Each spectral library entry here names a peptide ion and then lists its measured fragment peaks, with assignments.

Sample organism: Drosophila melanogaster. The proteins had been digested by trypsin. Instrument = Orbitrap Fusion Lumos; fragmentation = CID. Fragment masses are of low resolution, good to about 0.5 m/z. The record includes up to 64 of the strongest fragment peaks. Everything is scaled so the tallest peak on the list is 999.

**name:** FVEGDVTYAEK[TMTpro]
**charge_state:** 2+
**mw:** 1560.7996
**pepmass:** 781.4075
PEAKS
* 304.1 = 22
* 315.1 = 24
* 321.3 = 87
* 401.2 = 70
* 402.1 = 344
* 403.1 = 56
* 404.2 = 60
* 446.1 = 46
* 451.4 = 135 y1
* 501.3 = 25
* 502.2 = 104
* 503.2 = 43
* 504.2 = 32
* 548.3 = 35 b5
* 580.4 = 173 y2
* 581.2 = 33 y2 13C
* 587.4 = 24
* 588.3 = 30
* 589.4 = 30
* 590.3 = 28
* 615.4 = 36
* 617.4 = 20
* 619.3 = 24
* 633.3 = 27 y3-H2O
* 647.4 = 81 b6
* 648.4 = 23 b6 13C
* 651.4 = 244 y3
* 658.4 = 82 y9^2
* 680.5 = 58
* 681.4 = 999
* 689.4 = 25
* 691.4 = 30
* 699.4 = 29
* 704.4 = 23
* 705.4 = 38
* 707.4 = 24
* 709.4 = 29
* 715.4 = 22
* 719.4 = 29
* 720.5 = 28
* 730.4 = 54 b7-H2O
* 731.4 = 30 b7-H2O 13C
* 735.5 = 29
* 736.4 = 25
* 737.4 = 71
* 738.3 = 22
* 745.4 = 100
* 748.4 = 114 b7
* 749.4 = 100
* 759.5 = 38
* 763.4 = 542
* 764.3 = 116
* 772.5 = 130 prec-H2O^2
* 814.4 = 149 y4
* 883.5 = 21 a8
* 893.5 = 44 b8-H2O
* 911.4 = 81 b8
* 915.5 = 219 y5
* 964.5 = 30 b9-H2O
* 982.5 = 66 b9
* 1014.6 = 51 y6
* 1093.5 = 32 b10-H2O
* 1111.6 = 79
* 1186.7 = 35 y8
Posterior probability: 0.99